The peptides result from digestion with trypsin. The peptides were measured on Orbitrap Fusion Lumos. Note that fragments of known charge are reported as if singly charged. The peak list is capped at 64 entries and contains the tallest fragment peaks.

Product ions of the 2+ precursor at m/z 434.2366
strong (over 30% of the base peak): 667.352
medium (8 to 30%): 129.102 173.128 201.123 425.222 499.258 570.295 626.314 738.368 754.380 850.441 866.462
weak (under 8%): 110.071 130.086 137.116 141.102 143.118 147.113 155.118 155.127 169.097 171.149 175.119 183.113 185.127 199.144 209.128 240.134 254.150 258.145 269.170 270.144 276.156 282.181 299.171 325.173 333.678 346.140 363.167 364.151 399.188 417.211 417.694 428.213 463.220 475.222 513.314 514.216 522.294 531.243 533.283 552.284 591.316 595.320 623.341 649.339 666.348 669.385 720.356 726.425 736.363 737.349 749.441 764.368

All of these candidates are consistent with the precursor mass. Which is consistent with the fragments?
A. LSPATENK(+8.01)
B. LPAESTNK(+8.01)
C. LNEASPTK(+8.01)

Answer: A
Series b and y, matched ions: 7 for A, 4 for B and 3 for C.

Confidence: 99%
Peak assignments: 137.116 is y1-H2O; 141.102 is PA-CO internal; 155.127 is y1; 169.097 is PA internal; 173.128 is a2; 183.113 is b2-H2O; 201.123 is b2; 269.170 is y2; 270.144 is PAT internal; 325.173 is y6-H2O++; 399.188 is PATE internal; 499.258 is y4; 552.284 is y5-H2O; 570.295 is y5; 649.339 is y6-H2O; 667.352 is y6; 736.363 is y7-H2O; 737.349 is y7-NH3; 754.380 is y7